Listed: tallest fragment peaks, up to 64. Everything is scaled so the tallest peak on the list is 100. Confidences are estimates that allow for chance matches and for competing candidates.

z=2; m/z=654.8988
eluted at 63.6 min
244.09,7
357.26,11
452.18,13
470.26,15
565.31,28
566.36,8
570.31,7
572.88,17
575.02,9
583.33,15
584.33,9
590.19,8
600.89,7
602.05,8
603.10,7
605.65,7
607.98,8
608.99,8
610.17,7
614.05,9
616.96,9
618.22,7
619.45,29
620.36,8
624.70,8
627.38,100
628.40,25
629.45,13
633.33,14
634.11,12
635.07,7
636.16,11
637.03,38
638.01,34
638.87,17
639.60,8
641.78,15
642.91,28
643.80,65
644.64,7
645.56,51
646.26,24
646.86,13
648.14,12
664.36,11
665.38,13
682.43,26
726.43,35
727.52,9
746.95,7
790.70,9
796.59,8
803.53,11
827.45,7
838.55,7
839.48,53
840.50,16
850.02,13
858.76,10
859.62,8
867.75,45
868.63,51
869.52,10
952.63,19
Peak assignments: b2 (244.09) | b3 (357.26) | b4-H2O (452.18) | b4 (470.26) | b5-H2O (565.31) | b5 (583.33) | y6 (627.38) | y6 iso1 (628.40) | precursor-H2O++ (645.56) | b6-H2O (664.36) | b6-NH3 (665.38) | b6 (682.43) | y7 (726.43) | y7 iso1 (727.52) | y8 (839.48) | y8 iso1 (840.50) | y9 (952.63)
Best candidate: ENLILVPALAQK, confident
Mods: none; Elemental formula: C60H105N15O17; Matched intensity: 40%; Neutral mass: 1307.783 Da

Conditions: The protease here was trypsin. The fragments were produced by CID. Expect fragment mass errors of up to 0.5 m/z.